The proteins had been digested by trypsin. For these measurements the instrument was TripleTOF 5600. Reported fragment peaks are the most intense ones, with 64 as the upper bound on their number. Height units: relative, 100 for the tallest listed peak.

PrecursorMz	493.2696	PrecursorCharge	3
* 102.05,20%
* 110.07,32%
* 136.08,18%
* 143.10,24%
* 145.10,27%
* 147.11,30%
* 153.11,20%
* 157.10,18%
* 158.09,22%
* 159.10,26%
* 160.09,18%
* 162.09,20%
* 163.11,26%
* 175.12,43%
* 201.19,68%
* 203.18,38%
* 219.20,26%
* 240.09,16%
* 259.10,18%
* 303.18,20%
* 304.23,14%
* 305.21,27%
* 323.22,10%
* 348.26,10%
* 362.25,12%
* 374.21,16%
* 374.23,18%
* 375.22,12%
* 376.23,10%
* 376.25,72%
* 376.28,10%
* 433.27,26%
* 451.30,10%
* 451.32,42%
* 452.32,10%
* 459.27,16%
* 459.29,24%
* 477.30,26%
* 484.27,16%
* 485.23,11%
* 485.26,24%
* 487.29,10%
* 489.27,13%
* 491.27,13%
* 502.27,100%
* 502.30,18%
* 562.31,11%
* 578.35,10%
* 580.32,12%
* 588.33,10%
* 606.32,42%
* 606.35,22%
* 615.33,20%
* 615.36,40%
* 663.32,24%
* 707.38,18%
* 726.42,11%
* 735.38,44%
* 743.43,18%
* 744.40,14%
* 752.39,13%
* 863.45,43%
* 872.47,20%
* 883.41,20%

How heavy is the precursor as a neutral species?
1476.787 Da. Working: subtract the proton mass 1.00728 from the m/z, then multiply by 3.

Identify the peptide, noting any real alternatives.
{"[iTRAQ8plex]-ATEEQIQAQR": "99%"}

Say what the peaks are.
E immonium at 102.05; y1-NH3 at 158.09; y1 at 175.12; y2 at 303.18; intact tag at 305.21; a1 at 348.26; y3 at 374.21; b1 at 376.25; b2-H2O at 459.29; b2 at 477.30; y4 at 502.27; a3 at 578.35; b3-H2O at 588.33; b3 at 606.35; y5 at 615.36; b4 at 735.38; y6 at 743.43; b5 at 863.45; y7 at 872.47

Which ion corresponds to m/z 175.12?
The signal at m/z 175.12 is annotated y1: the last residue (R), charge 1+.